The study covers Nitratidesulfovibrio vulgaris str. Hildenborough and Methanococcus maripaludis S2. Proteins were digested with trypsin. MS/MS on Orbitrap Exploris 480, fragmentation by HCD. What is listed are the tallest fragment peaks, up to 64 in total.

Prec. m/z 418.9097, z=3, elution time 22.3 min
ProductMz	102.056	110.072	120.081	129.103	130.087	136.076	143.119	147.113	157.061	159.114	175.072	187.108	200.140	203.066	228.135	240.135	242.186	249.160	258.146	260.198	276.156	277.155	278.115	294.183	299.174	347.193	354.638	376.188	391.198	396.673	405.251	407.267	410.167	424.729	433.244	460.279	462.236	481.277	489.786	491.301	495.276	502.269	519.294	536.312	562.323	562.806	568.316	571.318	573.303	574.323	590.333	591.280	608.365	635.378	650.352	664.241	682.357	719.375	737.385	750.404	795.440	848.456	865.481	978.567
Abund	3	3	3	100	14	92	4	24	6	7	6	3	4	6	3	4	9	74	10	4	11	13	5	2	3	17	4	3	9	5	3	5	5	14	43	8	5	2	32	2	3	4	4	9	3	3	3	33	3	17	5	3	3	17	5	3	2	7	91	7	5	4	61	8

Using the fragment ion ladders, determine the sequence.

Precursor at m/z 418.9097 and 3+, hence neutral mass 1253.707 Da.

y series, reading in from the C-terminus, initial value water plus a proton (19.018):
y1 147.113: +128.095 = K
y2 276.156: +129.043 = E
y3 347.193: +71.037 = A
y4 460.279: +113.086 = L/I
y5 574.323: +114.044 = N
y6 737.385: +163.062 = Y
y7 865.481: +128.096 = K
y8 978.567: +113.086 = L/I
Spacing between the final y ion and MH+: 276.15 = tentatively L/I + Y, order unknown

The b series is read from the N-terminus and starts from a proton (1.007):
b2 277.155: +276.148 = tentatively L/I + Y, order unknown
b(n) 795.440: +518.285 = a stretch of undetermined residues

From these steps alone: [gap 276.148]LKYNLAEK. L stands for leucine or isoleucine, which have the same mass.

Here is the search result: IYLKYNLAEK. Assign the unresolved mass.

276.148: IY, 276.147 by calculation
Whole peptide: calculated 1253.702 Da, measured 1253.707.

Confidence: secure, 99%
Ions assigned: 147.113 [y1]; 276.156 [y2]; 347.193 [y3]; 460.279 [y4]; 574.323 [y5]; 737.385 [y6]; 865.481 [y7]; 433.244 [y7²⁺]; 978.567 [y8]; 489.786 [y8²⁺]; 571.318 [y9²⁺]; 277.155 [b2]; 795.440 [b6]; 129.103 [y1-H2O]; 130.087 [y1-NH3]; 258.146 [y2-H2O]; 719.375 [y6-H2O]; 848.456 [y7-NH3]; 424.729 [y7-NH3²⁺]; 562.806 [y9-NH3²⁺]; 481.277 [b8-H2O²⁺]; 249.160 [a2]; 200.140 [NL-CO internal]; 228.135 [NL internal]; 242.186 [LK internal]; 278.115 [YN internal]; 299.174 [NLA internal]; 391.198 [YNL internal]; 405.251 [YLK internal]; 462.236 [YNLA internal]; 519.294 [LKYN internal]; 568.316 [YLKY internal]; 102.056 [Imm-E]; 136.076 [Imm-Y]